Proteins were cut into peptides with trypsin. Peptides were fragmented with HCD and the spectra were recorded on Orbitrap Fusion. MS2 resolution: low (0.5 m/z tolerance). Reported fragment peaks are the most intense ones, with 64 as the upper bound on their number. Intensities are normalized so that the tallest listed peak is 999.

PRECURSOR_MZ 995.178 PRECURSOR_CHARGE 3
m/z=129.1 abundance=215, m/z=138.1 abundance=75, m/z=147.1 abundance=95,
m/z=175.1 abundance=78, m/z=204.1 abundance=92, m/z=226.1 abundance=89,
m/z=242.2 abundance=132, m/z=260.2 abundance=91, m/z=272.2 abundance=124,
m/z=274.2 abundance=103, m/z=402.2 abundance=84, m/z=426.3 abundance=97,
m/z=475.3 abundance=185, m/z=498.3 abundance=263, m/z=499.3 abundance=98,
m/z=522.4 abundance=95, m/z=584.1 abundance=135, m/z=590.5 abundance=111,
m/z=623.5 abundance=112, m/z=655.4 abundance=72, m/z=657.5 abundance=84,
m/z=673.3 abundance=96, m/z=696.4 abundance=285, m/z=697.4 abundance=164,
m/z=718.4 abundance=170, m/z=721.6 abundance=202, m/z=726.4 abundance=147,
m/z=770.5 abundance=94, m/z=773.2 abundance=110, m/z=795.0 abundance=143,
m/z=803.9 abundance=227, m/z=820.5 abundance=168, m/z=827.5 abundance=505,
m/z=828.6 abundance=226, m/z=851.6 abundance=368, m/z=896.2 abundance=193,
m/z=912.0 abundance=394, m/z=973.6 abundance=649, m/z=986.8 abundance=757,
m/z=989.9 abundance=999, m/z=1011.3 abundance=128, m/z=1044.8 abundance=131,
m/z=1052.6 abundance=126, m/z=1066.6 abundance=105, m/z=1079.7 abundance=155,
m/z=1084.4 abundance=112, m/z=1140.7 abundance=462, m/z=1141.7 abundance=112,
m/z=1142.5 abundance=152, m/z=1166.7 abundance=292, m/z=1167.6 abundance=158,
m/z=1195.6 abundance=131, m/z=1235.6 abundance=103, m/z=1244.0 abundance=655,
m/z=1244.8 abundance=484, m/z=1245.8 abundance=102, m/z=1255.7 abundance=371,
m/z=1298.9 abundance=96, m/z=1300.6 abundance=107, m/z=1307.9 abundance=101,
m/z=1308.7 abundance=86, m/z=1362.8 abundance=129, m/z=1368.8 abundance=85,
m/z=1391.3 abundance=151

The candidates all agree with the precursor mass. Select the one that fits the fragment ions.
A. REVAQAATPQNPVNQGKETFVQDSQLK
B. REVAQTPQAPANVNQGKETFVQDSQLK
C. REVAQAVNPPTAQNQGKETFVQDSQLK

Pick A, REVAQAATPQNPVNQGKETFVQDSQLK. Matched b and y ions: 15 for A, 10 for B and 11 for C.

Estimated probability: 99%
Ion assignments: y1 (147.1), y2 (260.2), y4 (475.3), y5 (590.5), y6 (718.4), y24²⁺ (1300.6), b6 (655.4), b7 (726.4), b8 (827.5), b10 (1052.6), b11 (1166.7), b20²⁺ (1084.4), b24²⁺ (1298.9), y2-H2O (242.2), a1 or y1-H2O (129.1), b11²⁺ or b5 (584.1), b13 or b25²⁺ (1362.8), b8 M+1 (828.6), b11 M+1 (1167.6)